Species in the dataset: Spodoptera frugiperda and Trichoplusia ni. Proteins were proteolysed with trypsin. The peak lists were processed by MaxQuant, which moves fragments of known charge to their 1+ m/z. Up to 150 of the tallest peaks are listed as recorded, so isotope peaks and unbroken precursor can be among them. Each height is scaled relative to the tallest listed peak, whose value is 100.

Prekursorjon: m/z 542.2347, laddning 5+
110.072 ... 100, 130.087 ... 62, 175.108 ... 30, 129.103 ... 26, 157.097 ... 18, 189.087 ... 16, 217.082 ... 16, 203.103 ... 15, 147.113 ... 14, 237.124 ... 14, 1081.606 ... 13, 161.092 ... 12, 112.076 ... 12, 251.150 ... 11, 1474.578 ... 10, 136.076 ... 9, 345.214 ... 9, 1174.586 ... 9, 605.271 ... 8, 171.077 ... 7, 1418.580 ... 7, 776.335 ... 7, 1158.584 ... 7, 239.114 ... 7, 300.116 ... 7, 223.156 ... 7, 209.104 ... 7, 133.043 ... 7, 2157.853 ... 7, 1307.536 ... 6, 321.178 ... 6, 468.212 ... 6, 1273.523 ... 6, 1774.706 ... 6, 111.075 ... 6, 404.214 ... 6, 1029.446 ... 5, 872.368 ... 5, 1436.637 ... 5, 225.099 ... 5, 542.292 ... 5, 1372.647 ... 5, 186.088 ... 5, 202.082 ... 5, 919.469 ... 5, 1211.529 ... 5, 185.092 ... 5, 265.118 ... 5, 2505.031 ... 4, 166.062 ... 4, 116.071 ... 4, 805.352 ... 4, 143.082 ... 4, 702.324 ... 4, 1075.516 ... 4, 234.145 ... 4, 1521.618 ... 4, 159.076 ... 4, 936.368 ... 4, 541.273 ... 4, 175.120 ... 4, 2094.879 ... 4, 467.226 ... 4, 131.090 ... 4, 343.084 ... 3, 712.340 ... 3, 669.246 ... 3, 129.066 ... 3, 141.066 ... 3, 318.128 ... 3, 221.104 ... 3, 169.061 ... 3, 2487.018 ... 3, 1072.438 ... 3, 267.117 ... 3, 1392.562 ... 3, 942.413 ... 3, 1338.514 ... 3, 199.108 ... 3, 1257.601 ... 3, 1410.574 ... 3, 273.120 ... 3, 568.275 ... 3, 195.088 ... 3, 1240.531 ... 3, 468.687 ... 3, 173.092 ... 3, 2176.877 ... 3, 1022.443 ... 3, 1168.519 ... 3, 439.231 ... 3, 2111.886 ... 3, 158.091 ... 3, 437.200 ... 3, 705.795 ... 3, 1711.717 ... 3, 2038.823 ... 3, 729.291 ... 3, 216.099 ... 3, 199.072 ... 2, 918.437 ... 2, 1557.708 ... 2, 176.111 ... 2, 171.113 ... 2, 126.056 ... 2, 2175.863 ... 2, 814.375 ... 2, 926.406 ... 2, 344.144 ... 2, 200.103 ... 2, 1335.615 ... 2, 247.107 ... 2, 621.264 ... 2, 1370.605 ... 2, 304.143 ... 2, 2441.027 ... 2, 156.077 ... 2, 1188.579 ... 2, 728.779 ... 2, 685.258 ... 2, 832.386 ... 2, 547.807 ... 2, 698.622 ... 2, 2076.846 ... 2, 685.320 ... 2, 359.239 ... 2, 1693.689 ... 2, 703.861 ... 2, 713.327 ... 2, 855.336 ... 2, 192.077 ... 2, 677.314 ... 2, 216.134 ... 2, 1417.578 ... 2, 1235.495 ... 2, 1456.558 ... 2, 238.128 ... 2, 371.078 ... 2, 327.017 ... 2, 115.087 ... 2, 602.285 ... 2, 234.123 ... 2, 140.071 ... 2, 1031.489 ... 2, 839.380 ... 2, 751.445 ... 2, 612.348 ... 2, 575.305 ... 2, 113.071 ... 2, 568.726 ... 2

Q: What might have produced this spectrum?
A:
* TTSEIHTYTAQHSNAEC[Carbamidomethyl]GNHM[Oxidation]SSK [0.99]

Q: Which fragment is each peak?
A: 110.072 immonium H, 130.087 y1-NH3, 175.108 a2, 129.103 y1-H2O, 189.087 internal TS, 217.082 internal SE, 203.103 b2, 147.113 y1, 237.124 internal TY-CO, 161.092 y3(2+), 251.150 internal IH, 1474.578 y13, 136.076 immonium Y, 605.271 y5, 171.077 internal TS-H2O, 776.335 y7, 239.114 internal HT, 300.116 internal TSE-H2O, 223.156 internal IH-CO, 133.043 immonium C(cam), 321.178 y3, 468.212 y4, 1273.523 y12-CH4SO, 1774.706 y16, 111.075 immonium H iso1, 404.214 y4-CH4SO, 872.368 y8-CH4SO, 225.099 internal HS, 186.088 internal NA, 202.082 internal SN, 185.092 b2-H2O, 265.118 internal TY, 2505.031 y22, 234.145 y2, 936.368 y8, 541.273 y5-CH4SO, 467.226 b8(2+), 131.090 y1-NH3 iso1, 712.340 y7-CH4SO, 318.128 internal TSE, 221.104 internal HT-H2O, 2487.018 y22-H2O, 1410.574 y13-CH4SO, 273.120 internal SNA, 468.687 y8(2+), 173.092 internal TA, 2111.886 y19-CH4SO, 158.091 internal NA-CO, 437.200 internal TYTA, 2038.823 y18, 199.072 internal SE-H2O, 176.111 a2 iso1, 200.103 internal AQ, 247.107 internal TY-H2O, 728.779 y13-H2O(2+), 677.314 b12-NH3(2+), 216.134 y2-H2O, 1456.558 y13-H2O, 238.128 internal TY-CO iso1, 568.726 y10(2+)

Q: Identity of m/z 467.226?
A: The signal at m/z 467.226 is annotated b8(2+): the first 8 residues (TTSEIHTY), charge 2+.

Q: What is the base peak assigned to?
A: m/z 110.072 corresponds to immonium H, i.e. the immonium ion of histidine.